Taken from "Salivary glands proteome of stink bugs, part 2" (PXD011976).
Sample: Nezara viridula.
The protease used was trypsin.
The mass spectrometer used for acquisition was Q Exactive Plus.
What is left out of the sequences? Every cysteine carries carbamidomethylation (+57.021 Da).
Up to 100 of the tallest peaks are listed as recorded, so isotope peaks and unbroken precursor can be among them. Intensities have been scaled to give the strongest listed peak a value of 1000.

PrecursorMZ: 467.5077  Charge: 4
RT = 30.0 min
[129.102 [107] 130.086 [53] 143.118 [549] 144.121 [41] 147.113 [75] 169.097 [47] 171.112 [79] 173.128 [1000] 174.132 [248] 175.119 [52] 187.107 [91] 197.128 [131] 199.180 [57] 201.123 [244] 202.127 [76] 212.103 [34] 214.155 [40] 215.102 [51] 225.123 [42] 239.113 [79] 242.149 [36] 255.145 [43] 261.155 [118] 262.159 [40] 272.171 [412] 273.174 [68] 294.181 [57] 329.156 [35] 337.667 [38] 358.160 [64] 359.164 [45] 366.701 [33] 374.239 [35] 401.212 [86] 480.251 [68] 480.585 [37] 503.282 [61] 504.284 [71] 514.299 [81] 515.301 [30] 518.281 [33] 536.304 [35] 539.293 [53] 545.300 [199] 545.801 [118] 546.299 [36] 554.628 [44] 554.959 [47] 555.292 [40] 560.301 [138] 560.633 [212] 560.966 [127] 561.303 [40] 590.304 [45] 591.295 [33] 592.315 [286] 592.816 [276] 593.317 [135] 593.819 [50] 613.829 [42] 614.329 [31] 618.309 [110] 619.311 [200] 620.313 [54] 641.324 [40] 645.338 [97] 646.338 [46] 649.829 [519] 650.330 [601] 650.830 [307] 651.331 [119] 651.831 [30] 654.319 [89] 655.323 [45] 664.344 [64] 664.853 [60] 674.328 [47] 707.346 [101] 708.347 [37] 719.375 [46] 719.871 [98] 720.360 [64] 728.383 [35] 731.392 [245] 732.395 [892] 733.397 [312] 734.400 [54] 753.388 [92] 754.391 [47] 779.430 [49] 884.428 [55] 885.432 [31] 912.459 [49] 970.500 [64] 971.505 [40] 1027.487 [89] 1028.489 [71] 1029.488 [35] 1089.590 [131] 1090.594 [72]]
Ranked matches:
1. GIQLQTHPNVDKELFK (confidence 99%)
Modifications: none
Elemental formula: C84H135N23O25
Theoretical neutral mass: 1865.9999 Da
Precursor error: +0.9 ppm
Share of listed intensity explained: 16%
Bonds covered: 8 of 15
Species: Nezara viridula
Observed mass: 1866.002 Da
Order taken from the database: G1-I2, Q3-L4, Q5-T6, P8-V10, D11-K12, E13-L14
Fragment matches: a2 = 143.118, y9²⁺ = 545.300, y9 = 1089.590, y9²⁺+i = 545.801, y1-H2O = 129.102, y12-NH3²⁺ = 719.871, b2 = 171.112, y1 = 147.113, y9+i = 1090.594, y2 = 294.181, y1-NH3 = 130.086, y6 = 779.430, y12-H2O²⁺ = 719.375, y10²⁺ = 613.829, a2+i = 144.121, y9²⁺+2i = 546.299, y12²⁺ = 728.383, y4 = 536.304, y10²⁺+i = 614.329